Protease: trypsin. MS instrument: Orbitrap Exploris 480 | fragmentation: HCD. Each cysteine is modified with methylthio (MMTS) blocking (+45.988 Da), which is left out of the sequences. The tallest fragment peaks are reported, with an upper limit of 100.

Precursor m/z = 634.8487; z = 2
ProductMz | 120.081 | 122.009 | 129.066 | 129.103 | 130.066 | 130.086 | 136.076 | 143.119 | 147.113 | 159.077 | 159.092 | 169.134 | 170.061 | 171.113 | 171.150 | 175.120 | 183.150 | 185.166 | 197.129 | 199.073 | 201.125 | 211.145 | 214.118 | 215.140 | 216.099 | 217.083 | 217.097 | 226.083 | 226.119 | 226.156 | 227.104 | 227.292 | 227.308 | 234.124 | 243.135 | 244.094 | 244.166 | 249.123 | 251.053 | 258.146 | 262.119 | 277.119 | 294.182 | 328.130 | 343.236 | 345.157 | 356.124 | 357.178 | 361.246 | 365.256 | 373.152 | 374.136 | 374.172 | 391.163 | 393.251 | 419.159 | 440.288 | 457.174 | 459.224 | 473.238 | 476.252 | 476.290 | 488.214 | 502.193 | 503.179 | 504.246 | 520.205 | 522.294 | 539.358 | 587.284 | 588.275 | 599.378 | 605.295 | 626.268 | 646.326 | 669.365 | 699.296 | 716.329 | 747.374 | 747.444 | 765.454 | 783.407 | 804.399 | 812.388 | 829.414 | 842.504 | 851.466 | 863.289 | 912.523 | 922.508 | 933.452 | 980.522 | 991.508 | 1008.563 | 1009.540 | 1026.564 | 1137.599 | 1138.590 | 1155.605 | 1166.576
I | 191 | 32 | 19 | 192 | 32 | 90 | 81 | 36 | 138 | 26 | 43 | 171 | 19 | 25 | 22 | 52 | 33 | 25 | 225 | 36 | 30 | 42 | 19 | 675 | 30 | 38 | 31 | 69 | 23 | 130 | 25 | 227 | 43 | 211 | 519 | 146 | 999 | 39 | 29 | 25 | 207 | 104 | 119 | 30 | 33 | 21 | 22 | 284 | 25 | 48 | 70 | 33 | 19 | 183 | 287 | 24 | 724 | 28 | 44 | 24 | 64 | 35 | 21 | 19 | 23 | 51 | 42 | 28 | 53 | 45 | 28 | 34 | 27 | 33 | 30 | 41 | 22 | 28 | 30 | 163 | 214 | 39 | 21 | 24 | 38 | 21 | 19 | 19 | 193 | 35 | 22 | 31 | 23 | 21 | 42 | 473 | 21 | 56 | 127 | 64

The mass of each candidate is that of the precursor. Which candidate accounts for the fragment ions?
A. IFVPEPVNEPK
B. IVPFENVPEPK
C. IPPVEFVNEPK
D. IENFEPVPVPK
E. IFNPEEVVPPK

D, namely IENFEPVPVPK. The b and y ion matches total 3 for A, 3 for B, 4 for C, 13 for D and 6 for E.

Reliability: 99%
Labelled peaks:
* 120.081 = immonium F
* 129.103 = y1-H2O
* 130.086 = y1-NH3
* 147.113 = y1
* 169.134 = PV-CO internal
* 197.129 = PV internal
* 215.140 = a2
* 216.099 = EN-CO internal
* 226.083 = EN-H2O internal
* 226.156 = y2-H2O
* 227.104 = EP internal
* 234.124 = NF-CO internal
* 243.135 = b2
* 244.094 = EN internal
* 244.166 = y2
* 249.123 = FE-CO internal
* 262.119 = NF internal
* 277.119 = FE internal
* 294.182 = PVP internal
* 343.236 = y3
* 357.178 = b3
* 373.152 = ENF-H2O internal
* 374.172 = FEP internal
* 391.163 = ENF internal
* 393.251 = PVPV internal
* 440.288 = y4
* 473.238 = FEPV internal
* 476.252 = a4
* 488.214 = NFEP internal
* 504.246 = b4
* 520.205 = ENFE internal
* 539.358 = y5
* 747.444 = y7-H2O
* 765.454 = y7
* 812.388 = b7-NH3
* 829.414 = b7
* 912.523 = y8
* 1008.563 = y9-H2O
* 1009.540 = y9-NH3
* 1026.564 = y9
* 1137.599 = y10-H2O
* 1138.590 = y10-NH3
* 1155.605 = y10